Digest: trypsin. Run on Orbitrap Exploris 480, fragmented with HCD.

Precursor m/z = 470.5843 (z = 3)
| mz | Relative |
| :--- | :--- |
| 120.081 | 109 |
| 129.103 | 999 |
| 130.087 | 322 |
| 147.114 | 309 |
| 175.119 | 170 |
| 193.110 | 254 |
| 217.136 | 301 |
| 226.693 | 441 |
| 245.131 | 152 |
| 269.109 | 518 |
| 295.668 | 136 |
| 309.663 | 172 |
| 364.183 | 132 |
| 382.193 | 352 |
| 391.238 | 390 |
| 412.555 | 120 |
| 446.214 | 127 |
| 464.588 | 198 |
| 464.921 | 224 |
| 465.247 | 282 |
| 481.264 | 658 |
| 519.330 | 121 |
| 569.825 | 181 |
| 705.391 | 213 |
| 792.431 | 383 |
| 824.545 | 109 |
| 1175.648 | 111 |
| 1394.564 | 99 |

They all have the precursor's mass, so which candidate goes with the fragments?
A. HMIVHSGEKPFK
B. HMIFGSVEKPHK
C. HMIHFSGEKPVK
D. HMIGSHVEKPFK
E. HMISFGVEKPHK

Candidate A. Ion matches (b and y): 11 for A, 3 for B, 3 for C, 6 for D and 3 for E.

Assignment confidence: 0.99
Peak identities: {"129.103": "y1-H2O+", "481.264": "b4+", "269.109": "b2+", "391.238": "y3+", "792.431": "y7+", "382.193": "b3+", "130.087": "y1-NH3+", "147.114": "y1+", "217.136": "internal MI-CO", "465.247": "y8++", "464.921": "precursor-H2O+++ iso1", "705.391": "y6+", "464.588": "precursor-H2O+++", "309.663": "b5++", "245.131": "internal MI", "364.183": "b3-H2O+", "446.214": "b8++", "519.330": "y4+", "120.081": "imm. F"}